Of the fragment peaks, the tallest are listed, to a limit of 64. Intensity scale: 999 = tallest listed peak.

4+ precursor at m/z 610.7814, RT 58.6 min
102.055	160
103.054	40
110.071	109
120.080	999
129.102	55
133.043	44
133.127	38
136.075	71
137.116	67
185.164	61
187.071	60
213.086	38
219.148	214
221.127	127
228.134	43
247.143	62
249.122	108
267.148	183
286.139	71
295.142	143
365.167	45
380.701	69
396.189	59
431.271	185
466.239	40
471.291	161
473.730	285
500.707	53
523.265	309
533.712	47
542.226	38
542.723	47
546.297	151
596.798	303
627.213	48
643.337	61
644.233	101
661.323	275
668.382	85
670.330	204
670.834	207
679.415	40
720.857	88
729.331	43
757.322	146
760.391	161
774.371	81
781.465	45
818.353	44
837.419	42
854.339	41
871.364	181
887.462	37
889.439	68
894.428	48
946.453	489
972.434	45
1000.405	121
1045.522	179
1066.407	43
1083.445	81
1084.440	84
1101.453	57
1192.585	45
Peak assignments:
| m/z | ion |
|---|---|
| 431.271 | y4 |
| 546.297 | y5 +D |
| 661.323 | y6 +D |
| 760.391 | y7 +V |
| 380.701 | y7++ |
| 889.439 | y8 +E |
| 946.453 | y9 +G |
| 473.730 | y9++ |
| 1045.522 | y10 +V |
| 523.265 | y10++ |
| 1192.585 | y11 +F |
| 596.798 | y11++ |
| 670.330 | y12++ +F |
| 720.857 | y13++ +T |
| 644.233 | b6 |
| 757.322 | b7 +L |
| 871.364 | b8 +N |
| 1000.405 | b9 +E |
| 500.707 | b9++ |
| 1101.453 | b10 +T |
| 129.102 | y1-H2O |
| 627.213 | b6-NH3 |
| 854.339 | b8-NH3 |
| 1083.445 | b10-H2O |
| 542.226 | b10-H2O++ |
| 542.723 | b10-NH3++ |
| 729.331 | a7 |
| 187.071 | internal-GE |
| 219.148 | internal-FV-CO |
| 221.127 | internal-TF-CO |
| 228.134 | internal-LN |
| 247.143 | internal-FV |
| 249.122 | internal-TF |
| 267.148 | internal-FF-CO |
| 286.139 | internal-GDL |
| 295.142 | internal-FF |
| 396.189 | internal-TFF |
| 102.055 | E immonium |
| 110.071 | H immonium |
| 120.080 | F immonium |
| 136.075 | Y immonium |
| 670.834 | y12++ iso1 |
| 1084.440 | b10-H2O iso1 |
Top candidate: NGYHGDLNETFFVGEVDDGARK
Match confidence: secure
Mods: none
Calculated monoisotopic mass: 2439.1091 Da
Explained intensity: 85%
Bond coverage: 13 of 21
From protein: Methionine aminopeptidase 1 (METAP1, P53582)
Species: Homo sapiens
Stretches of unproven order: N1-D6, G19-K22

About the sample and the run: Origin (species): Homo sapiens. Sample details: extract: whole proteome; method: triplex SILAC (light/medium/heavy), basic reversed-phase fractionation, Q Exactive; silac mix: light lenalidomide 1 uM, medium lenalidomide 10 uM, heavy DMSO; fraction: 21. The protease used was trypsin. Ions fragmented via HCD.